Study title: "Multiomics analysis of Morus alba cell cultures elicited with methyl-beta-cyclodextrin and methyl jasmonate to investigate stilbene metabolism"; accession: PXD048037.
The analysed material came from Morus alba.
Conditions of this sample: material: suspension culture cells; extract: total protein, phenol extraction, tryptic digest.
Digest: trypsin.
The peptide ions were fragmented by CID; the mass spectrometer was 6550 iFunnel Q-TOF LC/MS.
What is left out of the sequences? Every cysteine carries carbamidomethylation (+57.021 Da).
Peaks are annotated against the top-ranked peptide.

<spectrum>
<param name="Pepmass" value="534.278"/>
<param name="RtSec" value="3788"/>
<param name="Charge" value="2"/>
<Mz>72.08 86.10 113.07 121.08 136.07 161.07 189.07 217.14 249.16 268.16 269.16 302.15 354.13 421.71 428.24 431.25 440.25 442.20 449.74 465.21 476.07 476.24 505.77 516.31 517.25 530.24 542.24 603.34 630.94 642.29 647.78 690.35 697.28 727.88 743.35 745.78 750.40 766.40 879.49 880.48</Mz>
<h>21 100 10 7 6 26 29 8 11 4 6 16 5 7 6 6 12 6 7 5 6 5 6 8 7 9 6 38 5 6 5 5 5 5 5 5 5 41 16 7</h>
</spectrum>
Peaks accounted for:
516.31 → y4+
603.34 → y5+ +S
766.40 → y6+ +Y
879.49 → y7+ +I
440.25 → y7++
505.77 → y8++ +M
189.07 → b2+ +GM
302.15 → b3+ +I
465.21 → b4+ +Y
431.25 → y7-H2O++
161.07 → a2+
86.10 → L/I immonium
ID: GMIYSLLDR (90%)
Modifications: none
Protein: Uncharacterized protein (L484_002458, W9S4C0)
Order not fixed by the main ion series: L6-R9